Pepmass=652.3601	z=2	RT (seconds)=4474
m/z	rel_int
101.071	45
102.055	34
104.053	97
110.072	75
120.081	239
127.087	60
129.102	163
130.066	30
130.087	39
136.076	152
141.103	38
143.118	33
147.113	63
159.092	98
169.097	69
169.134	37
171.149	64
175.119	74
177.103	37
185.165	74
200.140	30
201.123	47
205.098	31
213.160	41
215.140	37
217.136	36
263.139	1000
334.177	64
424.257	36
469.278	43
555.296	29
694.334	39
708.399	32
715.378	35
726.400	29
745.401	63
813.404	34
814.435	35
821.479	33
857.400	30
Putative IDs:
- VIGQAVGTLMAPF, 80%
Marked peaks: Imm-Q = 101.071, Imm-M = 104.053, Imm-F = 120.081, int(AP-28) = 141.103, int(AP) = 169.097, a2 = 185.165, b2 = 213.160, int(TL) = 215.140, y2 = 263.139, y3 = 334.177, b5 = 469.278, b8-18 = 708.399

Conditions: Organism of origin: Maribacter sp. MAR_2009_72. The study asks how particle-associated Maribacter strains degrade laminarin without a canonical polysaccharide utilization locus. Maribacter sp. MAR_2009_72 was grown on limiting casamino acids alone or with added laminarin, glucose or galactose, in triplicate cultures, and whole-cell proteomes were compared. Recorded for this sample: strain: MAR_2009_72 (DSM 29384); material: cells; medium: HaHa_100V with 0.3 g/L casamino acids; treatment: galactose; dose: 2 g/L; time: harvest at OD600 0.25. The sample was digested using trypsin. Tandem mass spectra were obtained on Q Exactive HF by means of HCD fragmentation.